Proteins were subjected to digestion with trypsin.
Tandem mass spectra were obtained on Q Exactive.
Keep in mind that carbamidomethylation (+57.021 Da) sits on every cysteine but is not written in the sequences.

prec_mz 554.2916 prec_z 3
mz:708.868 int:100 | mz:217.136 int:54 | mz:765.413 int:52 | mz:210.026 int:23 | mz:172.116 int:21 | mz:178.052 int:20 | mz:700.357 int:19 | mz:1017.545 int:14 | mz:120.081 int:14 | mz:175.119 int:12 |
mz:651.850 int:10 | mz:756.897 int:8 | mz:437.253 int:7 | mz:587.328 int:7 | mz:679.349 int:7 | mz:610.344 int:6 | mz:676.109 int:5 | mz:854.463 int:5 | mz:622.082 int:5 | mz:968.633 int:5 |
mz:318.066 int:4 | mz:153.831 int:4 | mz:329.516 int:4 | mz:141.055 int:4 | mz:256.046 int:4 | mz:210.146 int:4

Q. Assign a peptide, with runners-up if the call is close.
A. MLNERPLQNQYVR
Confidence: 0.99

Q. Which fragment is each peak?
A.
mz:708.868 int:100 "y11 2+" | mz:217.136 int:54 "a2" | mz:765.413 int:52 "y12 2+" | mz:210.026 int:23 "none" | mz:172.116 int:21 "none" | mz:178.052 int:20 "none" | mz:700.357 int:19 "y11-NH3 2+" | mz:1017.545 int:14 "y8" | mz:120.081 int:14 "none" | mz:175.119 int:12 "y1" |
mz:651.850 int:10 "y10 2+" | mz:756.897 int:8 "y12-NH3 2+" | mz:437.253 int:7 "y3" | mz:587.328 int:7 "y9 2+" | mz:679.349 int:7 "y5" | mz:610.344 int:6 "none" | mz:676.109 int:5 "none" | mz:854.463 int:5 "b7" | mz:622.082 int:5 "none" | mz:968.633 int:5 "none" |
mz:318.066 int:4 "none" | mz:153.831 int:4 "none" | mz:329.516 int:4 "none" | mz:141.055 int:4 "none" | mz:256.046 int:4 "none" | mz:210.146 int:4 "none"

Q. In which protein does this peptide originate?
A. Uncharacterized protein (C3747_110g63, A0A2V2WDT7, Trypanosoma cruzi), residues 229 to 241; it is shared, with other genes numbering 2.

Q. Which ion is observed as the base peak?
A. What appears at m/z 708.868 is y11 2+, namely the last 11 residues (NERPLQNQYVR), charge 2+.